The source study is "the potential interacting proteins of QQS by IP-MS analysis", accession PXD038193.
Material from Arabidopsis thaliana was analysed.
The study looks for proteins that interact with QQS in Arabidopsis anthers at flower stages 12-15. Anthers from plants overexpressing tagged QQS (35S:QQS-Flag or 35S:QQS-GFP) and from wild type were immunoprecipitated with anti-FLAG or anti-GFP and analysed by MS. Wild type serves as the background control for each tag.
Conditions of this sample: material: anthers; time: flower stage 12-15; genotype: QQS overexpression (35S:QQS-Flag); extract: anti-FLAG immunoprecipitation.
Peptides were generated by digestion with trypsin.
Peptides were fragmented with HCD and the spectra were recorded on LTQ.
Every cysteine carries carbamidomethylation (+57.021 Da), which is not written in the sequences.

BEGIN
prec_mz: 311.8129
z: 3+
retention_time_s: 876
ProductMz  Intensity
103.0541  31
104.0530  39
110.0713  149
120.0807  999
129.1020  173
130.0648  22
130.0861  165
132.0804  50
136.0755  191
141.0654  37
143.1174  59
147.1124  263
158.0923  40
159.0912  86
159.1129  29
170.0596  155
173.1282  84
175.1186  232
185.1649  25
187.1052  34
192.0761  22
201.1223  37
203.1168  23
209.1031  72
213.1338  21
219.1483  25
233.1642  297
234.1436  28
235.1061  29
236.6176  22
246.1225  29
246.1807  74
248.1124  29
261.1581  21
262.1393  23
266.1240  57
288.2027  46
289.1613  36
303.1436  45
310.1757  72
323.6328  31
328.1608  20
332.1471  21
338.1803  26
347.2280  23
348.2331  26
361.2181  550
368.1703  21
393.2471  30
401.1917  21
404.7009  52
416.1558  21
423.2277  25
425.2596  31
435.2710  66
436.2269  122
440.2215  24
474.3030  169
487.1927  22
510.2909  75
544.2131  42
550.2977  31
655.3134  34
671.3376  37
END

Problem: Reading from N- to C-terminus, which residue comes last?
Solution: Arginine [R].

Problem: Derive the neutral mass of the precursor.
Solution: 932.417 Da, found by subtracting 1.00728 from the m/z and multiplying the difference by 3.

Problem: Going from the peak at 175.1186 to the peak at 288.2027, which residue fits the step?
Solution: The match is leucine or isoleucine (L/I): gap 113.0841, residue mass 113.0841.

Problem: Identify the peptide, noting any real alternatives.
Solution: FMDDHLR
Match confidence: 0.95
Close rivals: none found

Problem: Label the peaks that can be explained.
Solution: imm(M) (104.0530); imm(H) (110.0713); imm(F) (120.0807); y1-NH3+ (158.0923); y1+ (175.1186); y3++ (213.1338); y2+ (288.2027); y5++ (328.1608); y3+ (425.2596); y5+ (655.3134)